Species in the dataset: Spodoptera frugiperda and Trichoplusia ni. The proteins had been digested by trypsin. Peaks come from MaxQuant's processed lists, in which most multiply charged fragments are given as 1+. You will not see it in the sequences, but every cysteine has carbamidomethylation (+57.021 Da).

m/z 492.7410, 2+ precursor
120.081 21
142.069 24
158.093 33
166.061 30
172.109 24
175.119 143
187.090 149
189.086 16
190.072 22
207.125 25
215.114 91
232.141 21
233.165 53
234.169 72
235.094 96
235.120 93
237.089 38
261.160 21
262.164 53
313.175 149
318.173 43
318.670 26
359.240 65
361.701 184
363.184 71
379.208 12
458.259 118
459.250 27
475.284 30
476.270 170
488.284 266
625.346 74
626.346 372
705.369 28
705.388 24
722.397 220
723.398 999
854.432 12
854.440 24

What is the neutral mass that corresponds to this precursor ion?
Neutral mass: 983.467 Da; formula: (m/z − 1.00728) × 2.

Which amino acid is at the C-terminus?
R, that is, arginine.

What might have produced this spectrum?
MMPHELAR
ID confidence: 98%

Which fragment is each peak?
158.09 (y1-NH3), 175.12 (y1), 235.09 (a2), 313.18 (y5++), 359.24 (y3), 361.70 (y6++), 488.28 (y4), 625.35 (y5), 705.37 (y6-NH3), 722.40 (y6)

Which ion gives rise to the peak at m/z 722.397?
m/z 722.397 is assigned as y6, that is, the last 6 residues (PHELAR), charge 1+.

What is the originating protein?
acetyl-CoA C-acyltransferase (LOC118277114, A0A9R0DFR1, Spodoptera frugiperda), residues 69 to 76; it is shared, with other genes numbering 3.

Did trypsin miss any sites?
The peptide contains none.

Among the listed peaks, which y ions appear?
y1, y3, y4, y5 and y6.